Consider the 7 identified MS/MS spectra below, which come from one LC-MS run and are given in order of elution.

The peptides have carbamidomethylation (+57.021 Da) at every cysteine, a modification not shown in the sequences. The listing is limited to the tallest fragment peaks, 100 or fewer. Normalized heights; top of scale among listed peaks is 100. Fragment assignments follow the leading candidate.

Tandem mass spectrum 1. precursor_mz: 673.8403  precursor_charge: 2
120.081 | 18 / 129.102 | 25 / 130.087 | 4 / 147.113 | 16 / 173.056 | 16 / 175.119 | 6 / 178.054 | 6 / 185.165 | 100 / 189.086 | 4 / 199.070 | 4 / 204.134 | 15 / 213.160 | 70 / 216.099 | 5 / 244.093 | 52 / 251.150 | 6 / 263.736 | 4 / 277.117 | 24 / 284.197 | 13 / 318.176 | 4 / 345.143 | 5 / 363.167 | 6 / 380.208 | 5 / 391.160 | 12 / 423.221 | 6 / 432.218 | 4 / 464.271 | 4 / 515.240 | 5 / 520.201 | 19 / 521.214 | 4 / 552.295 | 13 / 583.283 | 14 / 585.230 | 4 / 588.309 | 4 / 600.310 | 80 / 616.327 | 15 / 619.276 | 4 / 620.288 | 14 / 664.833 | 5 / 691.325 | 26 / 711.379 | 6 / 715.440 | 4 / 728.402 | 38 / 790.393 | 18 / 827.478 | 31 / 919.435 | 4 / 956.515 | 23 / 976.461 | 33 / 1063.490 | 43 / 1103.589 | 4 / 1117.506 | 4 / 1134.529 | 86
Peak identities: [(147.113, "y1 +K"), (204.134, "y2 +G"), (318.176, "y3 +N"), (432.218, "y4 +N"), (600.310, "y6 +PA"), (728.402, "y7 +K"), (827.478, "y8 +V"), (956.515, "y9 +E"), (1103.589, "y10 +F"), (552.295, "y10^2"), (616.327, "y12^2 +GA"), (173.056, "b2 +DG"), (244.093, "b3 +A"), (391.160, "b4 +F"), (520.201, "b5 +E"), (619.276, "b6 +V"), (129.102, "y1-H2O"), (130.087, "y1-NH3"), (583.283, "y6-NH3"), (711.379, "y7-NH3"), (216.099, "a3"), (363.167, "a4"), (664.833, "precursor-H2O^2"), (277.117, "int. FE"), (120.081, "immonium F")]
Best match: DGAFEVKPANNGK [99%]
Cleavages seen: 11 of 12 | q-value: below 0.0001 | From protein: UPF0339 protein PA0329 (PA0329, Q9I6G2) | Protein positions: 53-65 | Species: Pseudomonas aeruginosa | Order not fixed by the main ion series: P8-A9
Further peaks fit a co-eluting peptide: VIASGEVASQEEK (2+, m/z 673.84): b2 213.160, b3 284.197, y5 620.288, y6 691.325, y7 790.393, y8 919.435, y9 976.461, y10 1063.490, y11 1134.529

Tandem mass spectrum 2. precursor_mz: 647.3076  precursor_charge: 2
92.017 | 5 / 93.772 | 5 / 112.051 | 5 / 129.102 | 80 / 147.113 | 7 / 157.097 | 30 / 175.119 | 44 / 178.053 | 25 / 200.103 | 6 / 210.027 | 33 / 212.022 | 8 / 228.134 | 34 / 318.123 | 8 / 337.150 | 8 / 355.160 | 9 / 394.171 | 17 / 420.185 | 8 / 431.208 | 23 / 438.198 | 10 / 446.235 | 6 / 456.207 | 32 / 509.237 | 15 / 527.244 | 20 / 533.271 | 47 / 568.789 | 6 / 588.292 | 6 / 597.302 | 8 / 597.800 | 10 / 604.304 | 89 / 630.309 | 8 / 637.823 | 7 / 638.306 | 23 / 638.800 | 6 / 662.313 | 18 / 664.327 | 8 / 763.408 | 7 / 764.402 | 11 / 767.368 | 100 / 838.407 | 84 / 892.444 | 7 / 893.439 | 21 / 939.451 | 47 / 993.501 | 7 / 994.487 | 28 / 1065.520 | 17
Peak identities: [(175.119, "y1 +R"), (446.235, "y4 +AAE"), (533.271, "y5 +S"), (604.304, "y6 +A"), (767.368, "y7 +Y"), (838.407, "y8 +A"), (939.451, "y9 +T"), (355.160, "b3 +[Gln->pyro-Glu]-QDK"), (456.207, "b4 +T"), (527.244, "b5 +A"), (337.150, "b3-H2O"), (438.198, "b4-H2O"), (509.237, "b5-H2O"), (638.306, "precursor-H2O^2")]
Best match: [Gln->pyro-Glu]-QDKTAYASAAER [99%]
Cleavages seen: 7 of 11 | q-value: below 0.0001 | From protein: PrkA AAA domain-containing protein (PA0588, Q9I5U9) | Protein positions: 30-41 | Species: Pseudomonas aeruginosa | Order not fixed by the main ion series: Q1-K3, A9-E11

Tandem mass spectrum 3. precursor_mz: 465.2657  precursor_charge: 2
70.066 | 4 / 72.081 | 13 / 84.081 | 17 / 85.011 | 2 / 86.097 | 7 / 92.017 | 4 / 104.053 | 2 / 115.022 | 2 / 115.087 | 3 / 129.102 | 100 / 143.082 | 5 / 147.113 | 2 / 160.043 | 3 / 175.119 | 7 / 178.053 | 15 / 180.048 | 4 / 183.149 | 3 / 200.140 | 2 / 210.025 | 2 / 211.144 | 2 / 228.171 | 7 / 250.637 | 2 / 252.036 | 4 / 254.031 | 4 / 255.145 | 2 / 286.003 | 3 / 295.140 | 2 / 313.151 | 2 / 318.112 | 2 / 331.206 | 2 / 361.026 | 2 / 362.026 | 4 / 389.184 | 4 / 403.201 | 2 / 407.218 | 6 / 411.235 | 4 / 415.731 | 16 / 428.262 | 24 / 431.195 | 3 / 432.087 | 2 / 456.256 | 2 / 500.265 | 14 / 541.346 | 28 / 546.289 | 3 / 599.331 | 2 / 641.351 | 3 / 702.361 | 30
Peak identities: [(147.113, "y1 +K"), (702.361, "y7"), (228.171, "b2 +KV"), (456.256, "b4 +MP"), (129.102, "y1-H2O"), (211.144, "b2-NH3"), (70.066, "immonium P"), (72.081, "immonium V"), (84.081, "immonium K-NH3"), (104.053, "immonium M")]
Best match: KVMPVNGGK [90%]
Cleavages seen: 3 of 8 | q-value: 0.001 | From protein: Pyoverdine export ATP-binding/permease protein PvdT (DY940_25085, A0ABD7JWU2) | Protein positions: 363-371 | Species: Pseudomonas aeruginosa | Order not fixed by the main ion series: K1-V2, M3-P4, V5-G8

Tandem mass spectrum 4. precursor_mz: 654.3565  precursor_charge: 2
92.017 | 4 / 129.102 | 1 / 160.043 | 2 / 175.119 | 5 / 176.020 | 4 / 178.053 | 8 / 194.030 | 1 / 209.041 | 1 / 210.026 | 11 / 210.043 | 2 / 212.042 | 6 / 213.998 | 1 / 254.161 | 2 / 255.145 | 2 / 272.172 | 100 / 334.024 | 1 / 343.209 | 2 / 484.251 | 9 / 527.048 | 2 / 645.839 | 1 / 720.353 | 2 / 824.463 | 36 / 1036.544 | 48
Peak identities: [(175.119, "y1 +R"), (272.172, "y2 +P"), (484.251, "y4 +PD"), (343.209, "b3 +VSR"), (824.463, "b8"), (1036.544, "b10 +PD"), (254.161, "y2-H2O"), (255.145, "y2-NH3"), (645.839, "precursor-NH3^2")]
Best match: VSRPVAVDPDPR [90%]
Cleavages seen: 4 of 11 | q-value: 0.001 | From protein: Histidinol-phosphatase (PA0335, Q9I6F6) | Protein positions: 190-201 | Species: Pseudomonas aeruginosa | Order not fixed by the main ion series: V1-R3, P4-D8, P9-D10

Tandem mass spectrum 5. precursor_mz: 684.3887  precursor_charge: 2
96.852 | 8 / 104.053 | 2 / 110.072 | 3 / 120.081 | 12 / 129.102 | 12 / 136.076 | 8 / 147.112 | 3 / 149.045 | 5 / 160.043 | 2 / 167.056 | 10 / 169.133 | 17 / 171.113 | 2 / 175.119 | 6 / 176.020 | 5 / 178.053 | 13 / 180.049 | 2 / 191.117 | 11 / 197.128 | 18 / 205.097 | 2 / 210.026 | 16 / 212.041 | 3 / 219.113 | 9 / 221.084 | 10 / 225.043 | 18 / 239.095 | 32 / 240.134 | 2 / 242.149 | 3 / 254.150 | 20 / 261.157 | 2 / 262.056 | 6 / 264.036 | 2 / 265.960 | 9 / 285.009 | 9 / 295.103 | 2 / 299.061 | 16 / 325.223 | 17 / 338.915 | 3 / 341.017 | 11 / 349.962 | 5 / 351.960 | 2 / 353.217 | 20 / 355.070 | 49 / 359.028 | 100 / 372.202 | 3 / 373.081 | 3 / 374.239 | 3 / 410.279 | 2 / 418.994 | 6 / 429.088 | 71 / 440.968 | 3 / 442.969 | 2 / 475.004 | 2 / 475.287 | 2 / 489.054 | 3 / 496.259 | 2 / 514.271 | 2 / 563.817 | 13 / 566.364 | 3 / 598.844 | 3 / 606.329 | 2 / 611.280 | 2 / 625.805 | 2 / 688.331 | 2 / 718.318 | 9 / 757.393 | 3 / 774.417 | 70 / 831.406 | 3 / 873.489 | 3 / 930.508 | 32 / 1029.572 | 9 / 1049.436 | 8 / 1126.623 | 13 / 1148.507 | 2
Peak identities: [(147.112, "y1 +K"), (261.157, "y2 +N"), (374.239, "y3 +L"), (475.287, "y4 +T"), (606.329, "y5 +M"), (774.417, "y7 +PA"), (873.489, "y8 +V"), (930.508, "y9 +G"), (1029.572, "y10 +V"), (1126.623, "y11 +P"), (563.817, "y11^2"), (242.149, "b3 +AGL"), (129.102, "y1-H2O"), (757.393, "y7-NH3"), (254.150, "int. PVG"), (353.217, "int. PVGV"), (514.271, "int. PAMTL"), (104.053, "immonium M")]
Best match: AGLPVGVPAMTLNK [99%]
Cleavages seen: 10 of 13 | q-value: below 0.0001 | From protein: Acetyl-CoA acetyltransferase (atoB, Q9I2A8) | Protein positions: 73-86 | Species: Pseudomonas aeruginosa | Order not fixed by the main ion series: A1-L3, P8-A9

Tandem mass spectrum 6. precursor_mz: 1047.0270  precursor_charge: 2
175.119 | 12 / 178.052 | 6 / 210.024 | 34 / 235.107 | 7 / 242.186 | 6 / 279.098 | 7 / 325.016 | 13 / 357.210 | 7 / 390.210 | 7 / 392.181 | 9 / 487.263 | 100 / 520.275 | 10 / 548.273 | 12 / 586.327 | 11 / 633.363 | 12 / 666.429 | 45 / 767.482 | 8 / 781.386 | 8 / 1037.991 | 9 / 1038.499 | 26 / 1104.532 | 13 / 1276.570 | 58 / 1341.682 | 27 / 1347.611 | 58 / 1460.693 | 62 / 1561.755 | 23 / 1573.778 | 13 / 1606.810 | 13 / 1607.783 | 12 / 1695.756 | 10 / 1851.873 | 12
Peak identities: [(175.119, "y1 +R"), (390.210, "y3 +SQ"), (487.263, "y4 +P"), (586.327, "y5 +V"), (1104.532, "y9"), (1276.570, "y11 +GD"), (1347.611, "y12 +A"), (1460.693, "y13 +L"), (1573.778, "y14 +I"), (1851.873, "y16 +DY"), (242.186, "b2 +IK"), (357.210, "b3 +D"), (520.275, "b4 +Y"), (633.363, "b5 +I"), (1606.810, "b14"), (1038.499, "precursor-NH3^2"), (279.098, "int. DY"), (392.181, "int. DYI")]
Best match: IKDYILAGDCMQVVPSQR [99%]
Cleavages seen: 11 of 17 | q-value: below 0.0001 | From protein: Anthranilate synthase component 1 (trpE, P20580) | Protein positions: 233-250 | Species: Pseudomonas aeruginosa | Order not fixed by the main ion series: I1-K2, G8-D9, C10-V13, S16-Q17

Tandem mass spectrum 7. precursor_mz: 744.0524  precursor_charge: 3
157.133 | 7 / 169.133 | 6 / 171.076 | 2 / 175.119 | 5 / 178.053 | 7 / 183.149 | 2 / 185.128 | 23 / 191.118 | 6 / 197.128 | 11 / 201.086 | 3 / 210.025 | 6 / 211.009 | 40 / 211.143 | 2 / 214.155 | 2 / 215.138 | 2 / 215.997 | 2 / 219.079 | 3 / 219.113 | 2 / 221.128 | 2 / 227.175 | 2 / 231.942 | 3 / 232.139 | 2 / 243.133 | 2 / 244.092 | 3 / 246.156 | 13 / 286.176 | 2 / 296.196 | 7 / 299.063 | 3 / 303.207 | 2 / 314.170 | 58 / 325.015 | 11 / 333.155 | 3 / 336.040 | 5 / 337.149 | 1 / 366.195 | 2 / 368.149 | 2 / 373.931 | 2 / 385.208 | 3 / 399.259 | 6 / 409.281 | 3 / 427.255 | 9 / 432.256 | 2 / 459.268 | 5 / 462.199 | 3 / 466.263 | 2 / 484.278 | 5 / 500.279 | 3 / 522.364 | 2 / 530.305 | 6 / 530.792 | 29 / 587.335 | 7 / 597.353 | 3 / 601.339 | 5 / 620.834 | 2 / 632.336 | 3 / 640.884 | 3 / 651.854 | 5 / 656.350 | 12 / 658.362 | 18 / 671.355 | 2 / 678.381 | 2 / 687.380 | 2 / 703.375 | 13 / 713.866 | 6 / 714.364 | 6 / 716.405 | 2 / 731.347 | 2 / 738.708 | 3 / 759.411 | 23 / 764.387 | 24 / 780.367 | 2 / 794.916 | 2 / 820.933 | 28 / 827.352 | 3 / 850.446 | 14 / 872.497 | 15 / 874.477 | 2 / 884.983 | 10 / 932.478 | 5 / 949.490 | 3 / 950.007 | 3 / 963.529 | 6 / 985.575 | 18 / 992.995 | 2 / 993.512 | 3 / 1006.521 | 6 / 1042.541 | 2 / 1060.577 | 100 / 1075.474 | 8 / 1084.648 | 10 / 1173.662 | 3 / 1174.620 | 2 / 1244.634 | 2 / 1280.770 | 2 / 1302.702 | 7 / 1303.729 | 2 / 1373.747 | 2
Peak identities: [(175.119, "y1 +R"), (246.156, "y2 +A"), (366.195, "y6^2"), (620.834, "y11^2"), (656.350, "y12^2 +A"), (713.866, "y13^2 +D"), (764.387, "y14^2 +T"), (820.933, "y15^2 +L"), (884.983, "y16^2 +K"), (949.490, "y17^2 +E"), (1006.521, "y18^2 +N"), (671.355, "y18^3"), (219.113, "b2 +AF"), (333.155, "b3 +N"), (462.199, "b4 +E"), (703.375, "b6 +KL"), (992.995, "b18^2"), (191.118, "a2"), (714.364, "y13^2 iso1")]
Best match: AFNEKLTDAAPLVEAREEAR [99%]
Cleavages seen: 11 of 19 | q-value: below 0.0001 | From protein: Elongation factor Ts (tsf, O82851) | Protein positions: 102-121 | Species: Pseudomonas aeruginosa | Order not fixed by the main ion series: A1-F2, A10-E14, A15-E18
Further peaks fit a co-eluting peptide: IAELPLFAAEERK (2+, m/z 743.92): b2 185.128, b3 314.170, b4 427.255, y3 432.256, y5 632.336, y7 850.446, y8 963.529, y9 1060.577, y10 1173.662, y11 1302.702, y12 1373.747

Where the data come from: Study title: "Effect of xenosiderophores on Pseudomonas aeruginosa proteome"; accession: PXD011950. Organism(s): Pseudomonas aeruginosa PAO1. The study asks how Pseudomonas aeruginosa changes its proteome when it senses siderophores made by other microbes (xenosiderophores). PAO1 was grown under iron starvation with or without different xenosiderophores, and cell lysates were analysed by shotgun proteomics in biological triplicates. Cells lysed by sonication; protein precipitated with ammonium acetate in methanol, reduced, alkylated and digested with trypsin; nanoLC-MS/MS on an EASY-nLC 1000 with a Q Exactive Plus, label-free shotgun proteomics. Conditions of this sample: strain: PAO1; material: cell lysate; medium: iron-starvation medium. Protein digestion was performed with trypsin.